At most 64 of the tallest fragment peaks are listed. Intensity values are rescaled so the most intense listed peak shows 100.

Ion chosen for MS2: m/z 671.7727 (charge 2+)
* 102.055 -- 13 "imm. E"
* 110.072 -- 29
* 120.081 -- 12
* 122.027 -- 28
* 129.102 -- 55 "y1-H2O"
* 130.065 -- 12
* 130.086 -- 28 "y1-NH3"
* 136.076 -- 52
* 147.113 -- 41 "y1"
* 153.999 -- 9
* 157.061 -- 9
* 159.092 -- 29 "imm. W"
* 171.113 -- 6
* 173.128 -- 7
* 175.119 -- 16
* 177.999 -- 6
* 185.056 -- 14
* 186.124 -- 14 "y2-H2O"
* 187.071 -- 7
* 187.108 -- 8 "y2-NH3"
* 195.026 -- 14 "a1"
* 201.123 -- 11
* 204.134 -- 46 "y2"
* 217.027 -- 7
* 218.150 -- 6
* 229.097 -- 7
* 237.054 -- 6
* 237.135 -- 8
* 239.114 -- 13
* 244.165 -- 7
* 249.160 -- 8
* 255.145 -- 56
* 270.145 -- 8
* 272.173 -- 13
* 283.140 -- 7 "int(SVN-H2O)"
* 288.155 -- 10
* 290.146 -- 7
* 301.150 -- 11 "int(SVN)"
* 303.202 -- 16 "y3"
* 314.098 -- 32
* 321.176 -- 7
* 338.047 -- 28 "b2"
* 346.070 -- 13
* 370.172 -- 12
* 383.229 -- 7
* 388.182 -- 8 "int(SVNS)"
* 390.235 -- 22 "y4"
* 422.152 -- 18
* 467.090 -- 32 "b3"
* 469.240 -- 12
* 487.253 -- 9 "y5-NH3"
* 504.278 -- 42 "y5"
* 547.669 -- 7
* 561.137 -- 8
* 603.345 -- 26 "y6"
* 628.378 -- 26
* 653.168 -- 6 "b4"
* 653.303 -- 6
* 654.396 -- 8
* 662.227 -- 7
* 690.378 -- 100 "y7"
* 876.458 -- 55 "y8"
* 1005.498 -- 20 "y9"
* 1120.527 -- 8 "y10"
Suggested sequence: C(cys)DEWSVNSVGK
ID confidence: fairly high
Modified residues: cysteinylation on C1
Formula: C54H83N15O21S2
Mass error: -1.6 ppm
From protein: Serotransferrin (TF, P02787)
Position in protein: 374-384

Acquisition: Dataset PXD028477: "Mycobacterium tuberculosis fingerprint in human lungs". Organisms in this study: Homo sapiens and Mycobacterium tuberculosis H37Rv. Sample details: material: exhaled breath condensate; extract: total protein, trypsin digest. Cleavage enzyme: trypsin. Instrument used: Q Exactive HF-X.